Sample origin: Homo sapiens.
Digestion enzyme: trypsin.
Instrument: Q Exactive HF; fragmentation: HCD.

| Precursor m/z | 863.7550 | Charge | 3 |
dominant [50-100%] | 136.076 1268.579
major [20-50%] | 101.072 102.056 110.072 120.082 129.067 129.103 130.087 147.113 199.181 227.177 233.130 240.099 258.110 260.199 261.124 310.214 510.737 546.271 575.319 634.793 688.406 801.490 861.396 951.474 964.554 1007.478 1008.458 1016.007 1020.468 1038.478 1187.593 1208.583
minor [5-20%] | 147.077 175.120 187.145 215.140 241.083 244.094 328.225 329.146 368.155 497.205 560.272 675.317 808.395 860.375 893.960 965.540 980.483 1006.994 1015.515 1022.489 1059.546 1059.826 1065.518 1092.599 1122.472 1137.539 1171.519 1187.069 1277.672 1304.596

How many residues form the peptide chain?
It has 21 residues.

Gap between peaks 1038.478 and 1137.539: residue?
Difference 99.061, in line with valine (V) (residue mass 99.068).

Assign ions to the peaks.
102.056 Imm-E, 110.072 Imm-H, 120.082 Imm-F, 129.103 y1-H2O, 130.087 y1-NH3, 136.076 Imm-Y, 147.113 y1, 510.737 b9-H2O++, 546.271 y4, 560.272 b10-H2O++, 634.793 y9++, 675.317 y5, 860.375 int. PYFWEH, 861.396 y6, 1008.458 y7, 1020.468 b9-H2O, 1022.489 b17++, 1038.478 b9, 1137.539 b10, 1171.519 y8, 1208.583 b11, 1268.579 y9

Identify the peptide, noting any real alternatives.
KYSNEDTLSVALPYFWEHFDK
Match confidence: almost certain
Not ruled out: none in contention